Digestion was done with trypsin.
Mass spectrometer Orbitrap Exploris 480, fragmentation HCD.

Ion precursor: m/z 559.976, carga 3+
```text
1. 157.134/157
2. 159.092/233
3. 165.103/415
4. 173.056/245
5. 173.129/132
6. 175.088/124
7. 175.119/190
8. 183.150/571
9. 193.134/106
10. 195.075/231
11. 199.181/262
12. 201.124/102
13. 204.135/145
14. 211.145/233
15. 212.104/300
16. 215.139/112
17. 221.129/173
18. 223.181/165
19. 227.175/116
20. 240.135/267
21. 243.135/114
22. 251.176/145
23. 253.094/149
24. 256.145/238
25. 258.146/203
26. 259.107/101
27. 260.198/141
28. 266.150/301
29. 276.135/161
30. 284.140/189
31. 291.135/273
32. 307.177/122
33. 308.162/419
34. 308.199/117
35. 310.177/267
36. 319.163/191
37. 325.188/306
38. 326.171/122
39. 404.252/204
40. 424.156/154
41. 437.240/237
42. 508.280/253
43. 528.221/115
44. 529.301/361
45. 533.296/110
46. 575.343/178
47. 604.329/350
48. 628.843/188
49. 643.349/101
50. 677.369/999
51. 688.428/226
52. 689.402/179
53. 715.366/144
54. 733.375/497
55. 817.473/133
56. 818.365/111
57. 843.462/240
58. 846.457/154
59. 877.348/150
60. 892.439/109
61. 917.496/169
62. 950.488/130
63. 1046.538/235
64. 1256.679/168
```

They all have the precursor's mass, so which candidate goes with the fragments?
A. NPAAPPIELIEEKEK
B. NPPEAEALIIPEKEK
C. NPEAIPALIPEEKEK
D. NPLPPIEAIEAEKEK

D: NPLPPIEAIEAEKEK. Matches among the b and y ions: 3 for A, 3 for B, 3 for C and 12 for D.

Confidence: 0.99
Ion assignments:
195.08	b2-NH3
212.10	b2
258.15	y2-H2O
307.18	b3-H2O
308.16	b3-NH3
308.20	internal PLP
325.19	b3
404.25	y3
437.24	internal PPIE
508.28	internal PPIEA
533.30	y4
604.33	y5
628.84	y11++
677.37	y12++
715.37	y6-H2O
733.38	y6
846.46	y7
917.50	y8
1046.54	y9
1256.68	y11